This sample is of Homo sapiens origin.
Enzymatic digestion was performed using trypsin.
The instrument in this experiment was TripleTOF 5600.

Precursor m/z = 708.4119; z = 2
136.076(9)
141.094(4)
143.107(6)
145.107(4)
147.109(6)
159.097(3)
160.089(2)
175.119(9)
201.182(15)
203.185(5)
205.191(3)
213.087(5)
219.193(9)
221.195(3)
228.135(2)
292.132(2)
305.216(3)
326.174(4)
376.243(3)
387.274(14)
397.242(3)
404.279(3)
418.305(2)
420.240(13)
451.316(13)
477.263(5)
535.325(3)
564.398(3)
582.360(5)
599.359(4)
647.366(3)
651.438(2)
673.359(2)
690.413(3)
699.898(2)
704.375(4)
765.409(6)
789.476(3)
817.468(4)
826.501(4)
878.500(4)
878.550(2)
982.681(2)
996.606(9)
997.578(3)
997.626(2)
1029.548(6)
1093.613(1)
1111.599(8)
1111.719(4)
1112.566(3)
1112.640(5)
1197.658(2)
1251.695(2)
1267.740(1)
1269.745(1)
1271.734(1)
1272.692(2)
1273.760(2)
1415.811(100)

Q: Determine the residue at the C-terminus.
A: R, arginine.

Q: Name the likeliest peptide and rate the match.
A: (itraq8)-DGLGGLPDIVR - 99%

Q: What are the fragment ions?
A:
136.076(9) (?)
141.094(4) (?)
143.107(6) (?)
145.107(4) (?)
147.109(6) (?)
159.097(3) (?)
160.089(2) (?)
175.119(9) (y1)
201.182(15) (?)
203.185(5) (?)
205.191(3) (?)
213.087(5) (?)
219.193(9) (?)
221.195(3) (?)
228.135(2) (?)
292.132(2) (?)
305.216(3) (?)
326.174(4) (?)
376.243(3) (?)
387.274(14) (y3)
397.242(3) (?)
404.279(3) (?)
418.305(2) (?)
420.240(13) (b1)
451.316(13) (?)
477.263(5) (b2)
535.325(3) (?)
564.398(3) (?)
582.360(5) (?)
599.359(4) (y5)
647.366(3) (b4)
651.438(2) (?)
673.359(2) (?)
690.413(3) (?)
699.898(2) (precursor-NH3 2+)
704.375(4) (b5)
765.409(6) (?)
789.476(3) (a6)
817.468(4) (b6)
826.501(4) (?)
878.500(4) (?)
878.550(2) (?)
982.681(2) (?)
996.606(9) (?)
997.578(3) (?)
997.626(2) (?)
1029.548(6) (b8)
1093.613(1) (?)
1111.599(8) (?)
1111.719(4) (?)
1112.566(3) (?)
1112.640(5) (?)
1197.658(2) (?)
1251.695(2) (?)
1267.740(1) (?)
1269.745(1) (?)
1271.734(1) (?)
1272.692(2) (?)
1273.760(2) (?)
1415.811(100) (precursor)

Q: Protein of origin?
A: Ubiquitin carboxyl-terminal hydrolase 5 (USP5, P45974), residues 134 to 144.

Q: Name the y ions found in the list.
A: y1, y3 and y5.